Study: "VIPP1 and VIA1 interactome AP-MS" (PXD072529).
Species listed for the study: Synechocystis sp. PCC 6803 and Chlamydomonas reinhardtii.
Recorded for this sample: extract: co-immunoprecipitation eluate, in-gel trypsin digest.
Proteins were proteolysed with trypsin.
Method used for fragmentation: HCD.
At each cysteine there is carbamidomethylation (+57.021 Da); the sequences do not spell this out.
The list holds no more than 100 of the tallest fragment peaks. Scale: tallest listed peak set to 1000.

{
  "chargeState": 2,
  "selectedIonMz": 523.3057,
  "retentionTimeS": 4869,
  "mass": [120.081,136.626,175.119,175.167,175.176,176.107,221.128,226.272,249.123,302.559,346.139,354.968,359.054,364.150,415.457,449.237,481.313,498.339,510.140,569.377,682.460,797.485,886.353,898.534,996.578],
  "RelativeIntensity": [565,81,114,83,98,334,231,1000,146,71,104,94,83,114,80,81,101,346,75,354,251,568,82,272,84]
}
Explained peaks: 175.12 -> y1 | 498.34 -> y4 | 569.38 -> y5 | 682.46 -> y6 | 797.49 -> y7 | 898.53 -> y8 | 249.12 -> b2 | 364.15 -> b3 | 481.31 -> y4-NH3 | 346.14 -> b3-H2O | 221.13 -> a2 | 120.08 -> imm(F)
Likeliest peptide: FTDIAPLLR
Match probability: 99%
Close rivals: none in contention
Formula: C49H80N12O13
Calculated mass: 1044.5968 Da
Source protein: Uncharacterized protein (CHLRE_12g513950v5, A8JHB2)
Protein positions: 91-99
Order not fixed by the main ion series: P6-L8